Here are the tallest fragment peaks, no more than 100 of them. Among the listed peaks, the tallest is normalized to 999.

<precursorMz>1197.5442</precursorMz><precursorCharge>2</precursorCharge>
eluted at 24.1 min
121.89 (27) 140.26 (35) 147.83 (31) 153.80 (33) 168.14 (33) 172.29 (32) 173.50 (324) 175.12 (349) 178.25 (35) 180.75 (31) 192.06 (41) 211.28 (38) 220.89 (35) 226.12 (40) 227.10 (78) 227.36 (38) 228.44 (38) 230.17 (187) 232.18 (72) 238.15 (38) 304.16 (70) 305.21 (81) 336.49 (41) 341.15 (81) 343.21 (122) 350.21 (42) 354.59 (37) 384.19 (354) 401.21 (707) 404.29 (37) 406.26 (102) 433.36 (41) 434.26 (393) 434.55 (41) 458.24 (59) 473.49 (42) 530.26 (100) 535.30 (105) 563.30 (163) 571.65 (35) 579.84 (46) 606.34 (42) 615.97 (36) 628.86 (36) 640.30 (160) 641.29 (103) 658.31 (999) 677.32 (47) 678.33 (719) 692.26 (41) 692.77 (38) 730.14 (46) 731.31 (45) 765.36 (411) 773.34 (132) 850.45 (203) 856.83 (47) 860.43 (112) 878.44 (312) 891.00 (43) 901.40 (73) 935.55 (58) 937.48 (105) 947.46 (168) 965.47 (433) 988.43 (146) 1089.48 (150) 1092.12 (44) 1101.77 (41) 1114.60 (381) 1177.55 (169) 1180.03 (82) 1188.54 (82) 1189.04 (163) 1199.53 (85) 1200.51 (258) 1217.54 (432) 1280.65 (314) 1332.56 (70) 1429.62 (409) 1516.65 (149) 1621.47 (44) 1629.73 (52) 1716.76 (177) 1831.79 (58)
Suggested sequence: (tmtpro)-EEDSLSPDQTSQDQEPER, near certain
Mods: a TMTpro tag on the N-terminus
Precursor error: -2.2 ppm
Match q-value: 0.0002
Ions assigned: y1+ +R (175.12), y2+ +E (304.16), y3+ +P (401.21), y4+ +E (530.26), y5+ +Q (658.31), y6+ +D (773.34), y7+ +Q (901.40), y8+ +S (988.43), y9+ +T (1089.48), y10+ +Q (1217.54), y11+ +D (1332.56), y12+ +P (1429.62), y13+ +S (1516.65), y14+ +L (1629.73), y15+ +S (1716.76), y16+ +D (1831.79), b1+ +(tmtpro)-E (434.26), b2+ +E (563.30), b3+ +D (678.33), b4+ +S (765.36), b5+ +L (878.44), b6+ +S (965.47), b8+ +PD (1177.55), y3-NH3+ (384.19), y5-H2O+ (640.30), y5-NH3+ (641.29), y10-H2O+ (1199.53), y10-NH3+ (1200.51), b5-H2O+ (860.43), b6-H2O+ (947.46), a1+ (406.26), a2+ (535.30), a5+ (850.45), a6+ (937.48), prec-H2O++ (1188.54), prec-NH3++ (1189.04), int(EP) (227.10), int(PDQ) (341.15), tag ion (305.21)

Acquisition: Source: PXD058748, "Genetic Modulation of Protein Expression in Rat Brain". Species sampled: Rattus norvegicus. Conditions of this sample: material: whole brain. Proteolytic enzyme: trypsin. Acquired on Orbitrap Fusion with HCD.